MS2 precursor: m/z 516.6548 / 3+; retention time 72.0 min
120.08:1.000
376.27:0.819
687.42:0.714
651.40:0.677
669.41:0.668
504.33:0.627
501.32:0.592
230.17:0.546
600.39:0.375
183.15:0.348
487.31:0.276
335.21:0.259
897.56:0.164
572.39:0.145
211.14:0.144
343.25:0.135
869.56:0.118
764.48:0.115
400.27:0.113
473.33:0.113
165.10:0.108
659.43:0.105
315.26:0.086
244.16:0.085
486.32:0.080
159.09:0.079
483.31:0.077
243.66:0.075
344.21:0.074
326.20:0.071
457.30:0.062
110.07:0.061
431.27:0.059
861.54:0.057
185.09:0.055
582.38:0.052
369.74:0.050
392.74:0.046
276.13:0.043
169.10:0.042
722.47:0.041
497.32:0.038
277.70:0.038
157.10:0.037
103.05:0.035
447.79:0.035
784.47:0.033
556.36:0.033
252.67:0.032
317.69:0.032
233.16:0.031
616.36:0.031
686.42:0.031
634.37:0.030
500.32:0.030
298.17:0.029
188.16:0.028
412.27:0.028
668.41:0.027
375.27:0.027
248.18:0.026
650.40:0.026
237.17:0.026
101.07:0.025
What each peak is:
mz,ion
376.27,y(1)
504.33,y(2)
252.67,y(2)^2
651.40,y(3)
326.20,y(3)^2
764.48,y(4)
861.54,y(5)
431.27,y(5)^2
343.25,b(1)
400.27,b(2)
501.32,b(3)
600.39,b(4)
687.42,b(5)
784.47,b(6)
897.56,b(7)
486.32,y(2)-18
487.31,y(2)-17
244.16,y(2)-17^2
634.37,y(3)-17
317.69,y(3)-17^2
483.31,b(3)-18
582.38,b(4)-18
669.41,b(5)-18
315.26,a(1)
473.33,a(3)
572.39,a(4)
659.43,a(5)
869.56,a(7)
157.10,internal SP-28
183.15,internal PL-28
185.09,internal SP
211.14,internal PL
276.13,internal FQ
298.17,internal SPL
101.07,imm. Q
120.08,imm. F
230.17,whole tag
Match: (tmt)-IGTVSPLFQK(tmt) (confident, 99%)
PTMs: a TMT 6/10/11-plex tag on the N-terminus and a TMT 6/10/11-plex tag on K10; Elemental formula: C67[13C]8H124N14[15N]2O18; Precursor error: -4.1 ppm; Explained intensity: 86%; Taxon: Mus musculus; Stretches of unproven order: none

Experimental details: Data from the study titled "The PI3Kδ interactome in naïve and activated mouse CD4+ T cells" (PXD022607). The origin of the sample is Mus musculus. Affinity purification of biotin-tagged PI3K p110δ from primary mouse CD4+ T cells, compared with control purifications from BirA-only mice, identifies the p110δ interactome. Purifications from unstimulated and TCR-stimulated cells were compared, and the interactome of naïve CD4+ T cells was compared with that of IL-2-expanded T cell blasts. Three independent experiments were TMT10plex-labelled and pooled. Sample conditions: material: CD4+ T cell blasts; extract: streptavidin affinity purification; mixed: p110δ-AviTag vs control pull-down, unstimulated vs TCR-stimulated. Digestion: trypsin. How were the spectra acquired? On Q Exactive Plus, using HCD.